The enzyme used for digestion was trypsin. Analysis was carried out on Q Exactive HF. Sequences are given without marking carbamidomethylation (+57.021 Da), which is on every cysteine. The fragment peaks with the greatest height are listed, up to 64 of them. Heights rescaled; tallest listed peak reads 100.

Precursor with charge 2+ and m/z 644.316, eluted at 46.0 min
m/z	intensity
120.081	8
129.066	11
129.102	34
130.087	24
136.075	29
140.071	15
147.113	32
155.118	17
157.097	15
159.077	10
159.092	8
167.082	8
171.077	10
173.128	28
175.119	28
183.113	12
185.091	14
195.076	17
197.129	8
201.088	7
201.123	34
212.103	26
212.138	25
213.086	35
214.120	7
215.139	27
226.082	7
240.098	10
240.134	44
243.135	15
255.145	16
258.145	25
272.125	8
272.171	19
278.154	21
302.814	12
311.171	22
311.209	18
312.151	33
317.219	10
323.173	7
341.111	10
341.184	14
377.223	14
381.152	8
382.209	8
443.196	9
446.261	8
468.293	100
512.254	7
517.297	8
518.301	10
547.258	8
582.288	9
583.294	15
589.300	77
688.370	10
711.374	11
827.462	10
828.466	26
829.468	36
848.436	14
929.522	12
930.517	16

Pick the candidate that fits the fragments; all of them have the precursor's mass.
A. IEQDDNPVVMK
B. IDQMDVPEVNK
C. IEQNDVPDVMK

Option: C; peptide: IEQNDVPDVMK. Matched b and y ions by option: 4 for A, 1 for B and 6 for C.

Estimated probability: 0.99
Peak identities: 129.102: y1-H2O, 130.087: y1-NH3, 147.113: y1, 215.139: a2, 243.135: b2, 278.154: y2, 377.223: y3, 589.300: y5, 688.370: y6
Further peaks fit a co-eluting peptide: VGTVTPNVAEAVK/2 at m/z 642.86, with 157.097: b2, 258.145: b3, 317.219: y3, 446.261: y4, 517.297: y5, 827.462: y8